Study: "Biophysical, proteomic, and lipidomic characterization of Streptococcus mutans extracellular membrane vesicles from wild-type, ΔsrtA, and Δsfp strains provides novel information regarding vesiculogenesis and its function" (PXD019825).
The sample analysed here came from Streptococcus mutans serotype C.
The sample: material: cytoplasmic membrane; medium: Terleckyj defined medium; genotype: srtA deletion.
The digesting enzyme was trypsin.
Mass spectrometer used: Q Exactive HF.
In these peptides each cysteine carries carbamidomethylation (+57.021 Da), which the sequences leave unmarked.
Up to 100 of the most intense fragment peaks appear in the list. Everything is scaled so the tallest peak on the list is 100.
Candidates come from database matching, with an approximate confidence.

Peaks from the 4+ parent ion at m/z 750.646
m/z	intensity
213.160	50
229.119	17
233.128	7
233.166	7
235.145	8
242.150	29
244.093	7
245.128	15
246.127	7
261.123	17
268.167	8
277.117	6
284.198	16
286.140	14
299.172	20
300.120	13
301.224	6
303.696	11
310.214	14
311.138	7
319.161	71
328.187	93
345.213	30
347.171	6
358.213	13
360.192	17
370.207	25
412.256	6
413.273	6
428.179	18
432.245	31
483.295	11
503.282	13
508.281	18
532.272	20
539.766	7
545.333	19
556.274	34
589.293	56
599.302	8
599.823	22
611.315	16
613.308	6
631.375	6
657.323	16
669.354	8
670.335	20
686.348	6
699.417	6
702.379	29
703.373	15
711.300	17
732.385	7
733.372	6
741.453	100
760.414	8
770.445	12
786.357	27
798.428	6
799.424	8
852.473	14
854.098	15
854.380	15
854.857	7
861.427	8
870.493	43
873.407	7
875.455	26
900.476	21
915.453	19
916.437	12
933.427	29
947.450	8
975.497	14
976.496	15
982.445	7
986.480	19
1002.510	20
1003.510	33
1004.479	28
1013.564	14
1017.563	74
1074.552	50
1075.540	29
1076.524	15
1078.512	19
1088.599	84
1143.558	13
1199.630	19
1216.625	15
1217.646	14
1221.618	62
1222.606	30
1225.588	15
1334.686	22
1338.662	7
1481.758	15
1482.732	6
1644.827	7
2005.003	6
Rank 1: VIDLPSDQKPYVYFIFAQDQ[Deamidated]KDLQK
Reliability: almost certain
Next best: none found
Chemical formula: C140H211N31O42
Calculated mass: 2998.5328 Da
Matched intensity: 29%
Precursor neutral mass: 2998.555 Da
Peak assignments: [(213.160, "b2"), (300.120, "internal PSD"), (328.187, "b3"), (347.171, "internal FAQ"), (360.192, "internal PYV"), (428.179, "internal PSDQ"), (503.282, "y4"), (556.274, "internal PSDQK"), (611.315, "y10++"), (631.375, "y5"), (669.354, "b12-H2O++"), (732.385, "y12-H2O++"), (760.414, "y6"), (875.455, "y7"), (986.480, "y8-NH3"), (1002.510, "y16++"), (1003.510, "y8"), (1074.552, "y9"), (1221.618, "y10"), (1222.606, "y20-H2O++"), (1334.686, "y11"), (1481.758, "y12"), (1644.827, "y13")]